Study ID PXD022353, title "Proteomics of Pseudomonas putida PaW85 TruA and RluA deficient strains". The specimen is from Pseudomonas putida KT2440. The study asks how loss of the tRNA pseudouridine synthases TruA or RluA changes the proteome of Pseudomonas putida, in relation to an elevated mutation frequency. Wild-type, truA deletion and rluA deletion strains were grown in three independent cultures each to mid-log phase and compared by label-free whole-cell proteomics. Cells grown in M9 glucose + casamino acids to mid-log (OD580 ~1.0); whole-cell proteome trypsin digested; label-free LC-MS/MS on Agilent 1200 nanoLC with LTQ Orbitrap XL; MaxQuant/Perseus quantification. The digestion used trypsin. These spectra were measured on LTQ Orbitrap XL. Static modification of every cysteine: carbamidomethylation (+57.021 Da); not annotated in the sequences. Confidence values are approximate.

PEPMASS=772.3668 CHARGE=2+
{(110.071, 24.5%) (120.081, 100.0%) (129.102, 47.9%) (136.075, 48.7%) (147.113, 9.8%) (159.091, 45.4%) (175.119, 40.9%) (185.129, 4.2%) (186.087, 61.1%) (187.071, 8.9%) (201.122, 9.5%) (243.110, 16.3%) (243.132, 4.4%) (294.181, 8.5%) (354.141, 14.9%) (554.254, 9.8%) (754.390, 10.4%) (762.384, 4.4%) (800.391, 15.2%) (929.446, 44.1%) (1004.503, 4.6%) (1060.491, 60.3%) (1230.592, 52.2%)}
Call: ANQGLMEFVEMFK
Certainty: almost certain
Not ruled out: none in contention
Modified residues: none; Calculated monoisotopic mass: 1542.7211 Da; Precursor mass error: -1.3 ppm; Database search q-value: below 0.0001; Source protein: Protein kinase (yeaG, Q88QU0); Position in protein: 250-262; Protein's organism: Pseudomonas putida; Neutral mass: 1542.719 Da; Residues the ladder does not order: A1-N2, G4-L5, F8-V9, E10-M11
Fragment matches:
{(110.071, 24.5%) [?] (120.081, 100.0%) [immonium F] (129.102, 47.9%) [y1-H2O+] (136.075, 48.7%) [?] (147.113, 9.8%) [y1+] (159.091, 45.4%) [?] (175.119, 40.9%) [?] (185.129, 4.2%) [?] (186.087, 61.1%) [b2+] (187.071, 8.9%) [?] (201.122, 9.5%) [?] (243.110, 16.3%) [int NQ] (243.132, 4.4%) [?] (294.181, 8.5%) [y2+] (354.141, 14.9%) [b4-NH3+] (554.254, 9.8%) [y4+] (754.390, 10.4%) [?] (762.384, 4.4%) [?] (800.391, 15.2%) [y6+] (929.446, 44.1%) [y7+] (1004.503, 4.6%) [?] (1060.491, 60.3%) [y8+] (1230.592, 52.2%) [y10+]}